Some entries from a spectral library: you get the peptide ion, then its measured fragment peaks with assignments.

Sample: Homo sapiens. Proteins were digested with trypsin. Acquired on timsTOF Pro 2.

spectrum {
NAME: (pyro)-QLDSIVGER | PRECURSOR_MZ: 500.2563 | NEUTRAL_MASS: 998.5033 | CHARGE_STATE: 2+
MZ rel_int Ion
163.32 10
225.13 15
270.15 35
286.15 15 y2-H2O+
298.14 25
304.16 28 y2+
311.19 24
340.15 118 b3+
340.27 10
344.15 59 y3-NH3+
356.19 13
361.18 493 y3+
381.18 22
399.20 54
409.17 241 b4-H2O+
411.25 12
413.69 14
426.20 10
427.18 171 b4+
442.24 31 y4-H2O+
443.22 85 y4-NH3+
459.79 15
460.25 999 y4+
462.54 12
476.26 29
488.25 11
494.26 147
495.27 14
512.27 57
522.26 92 b5-H2O+
523.25 20
526.33 11
539.33 10
542.34 11
556.29 14
573.25 21
573.33 373 y5+
583.31 20
587.37 14
611.34 37
622.34 11
640.35 16
642.34 62
660.37 511 y6+
702.50 13
717.43 11
744.35 12
757.38 47 y7-H2O+
763.34 31
774.45 15
775.39 301 y7+
775.52 11
784.48 11
785.39 11
786.37 20
801.47 11
802.41 14
832.33 15
1081.55 15
}
Est. probability: 0.99